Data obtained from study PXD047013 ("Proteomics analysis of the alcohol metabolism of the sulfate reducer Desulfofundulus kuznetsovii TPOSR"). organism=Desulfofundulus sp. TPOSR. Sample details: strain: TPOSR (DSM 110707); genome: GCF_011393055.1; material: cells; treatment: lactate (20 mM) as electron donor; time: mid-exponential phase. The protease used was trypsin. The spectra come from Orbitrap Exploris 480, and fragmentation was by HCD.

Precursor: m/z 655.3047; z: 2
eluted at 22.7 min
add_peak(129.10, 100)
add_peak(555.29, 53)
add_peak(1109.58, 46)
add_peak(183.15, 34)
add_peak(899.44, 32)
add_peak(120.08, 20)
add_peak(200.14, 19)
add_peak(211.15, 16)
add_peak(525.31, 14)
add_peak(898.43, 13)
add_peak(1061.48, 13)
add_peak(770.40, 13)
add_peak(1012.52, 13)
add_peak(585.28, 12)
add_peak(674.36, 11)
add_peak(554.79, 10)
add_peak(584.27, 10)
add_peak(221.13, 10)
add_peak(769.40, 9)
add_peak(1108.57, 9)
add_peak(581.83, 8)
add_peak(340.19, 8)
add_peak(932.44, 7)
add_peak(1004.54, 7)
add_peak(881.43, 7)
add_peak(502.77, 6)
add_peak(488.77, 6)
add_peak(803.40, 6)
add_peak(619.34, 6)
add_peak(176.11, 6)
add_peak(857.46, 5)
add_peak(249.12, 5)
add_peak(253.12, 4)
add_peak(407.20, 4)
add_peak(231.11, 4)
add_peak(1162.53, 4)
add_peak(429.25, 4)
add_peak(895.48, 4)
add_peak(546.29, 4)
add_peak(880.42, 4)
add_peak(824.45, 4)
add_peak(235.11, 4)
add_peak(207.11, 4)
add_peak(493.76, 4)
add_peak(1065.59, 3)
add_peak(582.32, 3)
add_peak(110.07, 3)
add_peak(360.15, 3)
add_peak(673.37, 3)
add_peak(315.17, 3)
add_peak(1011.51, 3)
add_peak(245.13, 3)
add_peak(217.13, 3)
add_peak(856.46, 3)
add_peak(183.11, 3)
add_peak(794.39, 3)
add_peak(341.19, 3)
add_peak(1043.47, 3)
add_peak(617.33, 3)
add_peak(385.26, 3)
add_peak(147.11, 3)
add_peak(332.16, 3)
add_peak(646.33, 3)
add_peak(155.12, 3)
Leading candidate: FTEEEGPLMEK (confidence 99%)
PTMs: none; Error: +3.1 ppm; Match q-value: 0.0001; Neutral mass: 1308.595 Da
Identified fragments:
immonium F	120.08
y1-H2O	129.10
y1	147.11
a2	221.13
b2-H2O	231.11
b2	249.12
b3-H2O	360.15
y3	407.20
y5	617.33
y6	674.36
y7	803.40
y8	932.44
y9-H2O	1043.47
y9	1061.48
y10	1162.53